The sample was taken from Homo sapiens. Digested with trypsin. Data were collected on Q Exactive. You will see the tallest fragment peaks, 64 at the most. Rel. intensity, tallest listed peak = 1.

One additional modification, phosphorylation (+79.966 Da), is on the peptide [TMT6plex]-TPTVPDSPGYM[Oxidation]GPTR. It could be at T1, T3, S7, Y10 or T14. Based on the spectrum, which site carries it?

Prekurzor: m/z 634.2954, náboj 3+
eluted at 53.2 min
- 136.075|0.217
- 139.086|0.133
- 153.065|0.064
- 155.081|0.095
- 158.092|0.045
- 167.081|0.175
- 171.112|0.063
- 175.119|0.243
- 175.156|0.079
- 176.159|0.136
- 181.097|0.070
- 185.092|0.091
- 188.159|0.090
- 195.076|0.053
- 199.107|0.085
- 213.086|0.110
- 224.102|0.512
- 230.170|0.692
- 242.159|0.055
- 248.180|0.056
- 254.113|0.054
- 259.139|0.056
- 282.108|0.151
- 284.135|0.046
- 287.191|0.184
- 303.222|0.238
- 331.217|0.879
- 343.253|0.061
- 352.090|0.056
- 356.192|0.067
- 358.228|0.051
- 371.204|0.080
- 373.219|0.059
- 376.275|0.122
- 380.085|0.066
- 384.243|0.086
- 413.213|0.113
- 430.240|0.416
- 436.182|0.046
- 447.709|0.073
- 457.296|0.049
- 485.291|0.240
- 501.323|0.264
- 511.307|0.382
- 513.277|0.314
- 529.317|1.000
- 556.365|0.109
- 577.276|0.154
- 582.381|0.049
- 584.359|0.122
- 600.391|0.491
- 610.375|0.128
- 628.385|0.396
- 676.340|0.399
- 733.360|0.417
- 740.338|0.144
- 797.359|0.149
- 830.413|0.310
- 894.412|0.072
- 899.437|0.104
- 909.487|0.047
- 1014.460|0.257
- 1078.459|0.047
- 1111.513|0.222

S7 is the site: [TMT6plex]-TPTVPDS[Phospho]PGYM[Oxidation]GPTR. y8^2+ at 447.709, y6 at 740.338 and y7 at 797.359: consistent with S7, not with Y10. ion(s): b3 at 529.317 and b4 at 628.385 | fits: S7 | does not fit: T3. With the modification on S7 there is a fit to b1 at 331.217, b3 at 529.317 and b4 at 628.385; with it on T1 there is not.

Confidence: 99%
Peaks accounted for:
175.12  y1 +R
373.22  y3 +PT
430.24  y4 +G
577.28  y5 +M[Oxidation]
740.34  y6 +Y
797.36  y7 +G
894.41  y8 +P
447.71  y8^2+
331.22  b1 +[TMT6plex]-T
529.32  b3 +PT
628.39  b4 +V
158.09  y1-NH3
259.14  y2-NH3
356.19  y3-NH3
413.21  y4-NH3
513.28  y5-CH4SO
676.34  y6-CH4SO
733.36  y7-CH4SO
830.41  y8-CH4SO
1078.46  y10-H3PO4
511.31  b3-H2O
610.38  b4-H2O
909.49  b7-H3PO4
303.22  a1
501.32  a3
600.39  a4
155.08  internal PG
171.11  internal PT-CO
181.10  internal PT-H2O
185.09  internal PD-CO
199.11  internal PT
213.09  internal PD
380.09  internal PDS[Phospho]
136.08  imm(Y)
230.17  cleaved tag